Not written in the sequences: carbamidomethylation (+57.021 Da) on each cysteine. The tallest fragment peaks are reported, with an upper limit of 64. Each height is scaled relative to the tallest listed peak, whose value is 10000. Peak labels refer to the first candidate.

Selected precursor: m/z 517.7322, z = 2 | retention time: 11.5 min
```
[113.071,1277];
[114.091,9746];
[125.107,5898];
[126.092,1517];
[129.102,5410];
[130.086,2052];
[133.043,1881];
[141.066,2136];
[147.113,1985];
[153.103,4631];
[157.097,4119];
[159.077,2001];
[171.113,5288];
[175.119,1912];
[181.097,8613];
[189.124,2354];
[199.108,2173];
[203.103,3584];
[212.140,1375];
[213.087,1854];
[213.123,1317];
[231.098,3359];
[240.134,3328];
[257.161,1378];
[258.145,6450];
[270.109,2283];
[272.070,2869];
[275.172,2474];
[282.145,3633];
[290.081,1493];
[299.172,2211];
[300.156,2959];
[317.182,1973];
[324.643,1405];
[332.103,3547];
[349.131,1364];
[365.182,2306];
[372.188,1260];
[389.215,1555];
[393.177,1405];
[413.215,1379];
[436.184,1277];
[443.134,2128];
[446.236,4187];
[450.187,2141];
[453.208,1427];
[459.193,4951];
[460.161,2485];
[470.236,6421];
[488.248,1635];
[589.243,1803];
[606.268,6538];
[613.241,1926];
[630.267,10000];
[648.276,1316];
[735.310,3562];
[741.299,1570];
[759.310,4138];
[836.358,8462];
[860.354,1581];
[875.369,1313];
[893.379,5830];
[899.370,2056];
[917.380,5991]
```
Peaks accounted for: 147.11 y1+ +K; 275.17 y2+ +Q; 389.22 y3+ +N; 446.24 y4+ +G; 606.27 y5+ +C; 735.31 y6+ +E; 836.36 y7+ +T; 893.38 y8+ +G; 199.11 b2+ +[+42.0106]-VG; 300.16 b3+ +T; 129.10 y1-H2O+; 130.09 y1-NH3+; 257.16 y2-H2O+; 258.15 y2-NH3+; 372.19 y3-NH3+; 589.24 y5-NH3+; 875.37 y8-H2O+; 181.10 b2-H2O+; 282.15 b3-H2O+; 114.09 a1+; 171.11 a2+; 332.10 internal CGN; 460.16 internal CGNQ; 133.04 immonium C(cam)
Potential peptides:
  [+42.0106]-VGTECGNQK, probability 0.99
PTMs: acetylation on the N-terminus; Molecular formula: C40H67N13O17S; Calculated mass: 1033.4499 Da; Precursor error: -0.0 ppm; Explained intensity: 47%; Source protein: Filamin-A (FLNA, P21333); Protein's organism: Homo sapiens; Measured neutral mass: 1033.450 Da; Residues whose order the peaks leave open: none

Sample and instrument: Species of origin: Homo sapiens. The sample: clinical group: histologically normal; time: adult; material: rectum; extract: SDS-PAGE gel protein fractionation; method: gel fractionation, LTQ Orbitrap Elite; fraction: 08. The proteins underwent trypsin digestion. Peptides were fragmented with HCD.